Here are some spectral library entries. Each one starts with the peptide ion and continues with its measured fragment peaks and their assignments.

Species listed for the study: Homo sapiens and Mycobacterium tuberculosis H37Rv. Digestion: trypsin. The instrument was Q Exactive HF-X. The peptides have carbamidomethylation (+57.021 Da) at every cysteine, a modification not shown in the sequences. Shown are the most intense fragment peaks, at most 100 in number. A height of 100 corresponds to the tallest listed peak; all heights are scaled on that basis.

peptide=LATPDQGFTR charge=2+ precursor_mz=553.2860
101.071 <3.6> imm Q / 102.055 <4.4> / 110.071 <9.3> / 117.173 <2.1>
120.081 <3.3> imm F / 121.365 <2.4> / 127.087 <2.8> / 129.102 <8.0>
130.050 <3.1> / 130.065 <3.7> / 130.086 <3.3> / 132.102 <6.9>
133.061 <4.6> / 136.076 <20.5> / 136.371 <2.1> / 147.113 <4.1>
153.102 <3.9> / 157.060 <2.0> / 157.134 <28.2> a2 / 158.092 <3.6> y1-NH3
171.113 <6.2> / 173.056 <2.9> / 173.092 <8.0> internal AT / 173.128 <2.7>
175.119 <8.3> y1 / 176.232 <2.3> / 181.097 <3.2> / 183.076 <2.6>
185.092 <3.0> internal PD-CO / 185.129 <63.4> b2 / 185.165 <2.8> / 187.144 <3.2>
197.128 <5.5> / 201.123 <2.4> / 209.092 <3.2> / 213.087 <13.0> internal PD
216.403 <2.8> / 226.260 <2.1> / 240.170 <3.2> / 241.083 <2.4>
241.155 <7.6> / 243.134 <29.9> / 261.144 <3.0> / 265.118 <29.4>
286.176 <11.9> b3 / 288.082 <11.1> / 293.113 <23.1> / 296.124 <7.7>
308.501 <2.5> / 322.186 <2.8> / 338.744 <2.6> / 341.146 <5.8> internal PDQ
378.813 <2.3> / 386.149 <2.4> / 387.150 <2.7> / 402.189 <3.5> y7-NH3++
410.700 <71.1> y7++ / 422.156 <5.3> / 423.234 <2.7> y3 / 452.219 <19.0> y8-H2O++
461.223 <21.0> y8++ / 466.217 <4.9> / 480.256 <16.6> y4 / 487.737 <9.2> y9-H2O++
526.623 <2.3> / 591.288 <5.8> y5-NH3 / 608.264 <4.0> / 608.315 <52.5> y5
617.285 <2.4> / 636.783 <2.6> / 646.281 <2.6> internal PDQGFT / 717.377 <4.3>
718.381 <7.5> / 723.343 <28.5> y6 / 803.374 <3.9> y7-NH3 / 820.395 <100.0> y7
921.442 <21.1> y8 / 931.430 <3.3> / 992.478 <9.8> y9
P(correct): 0.99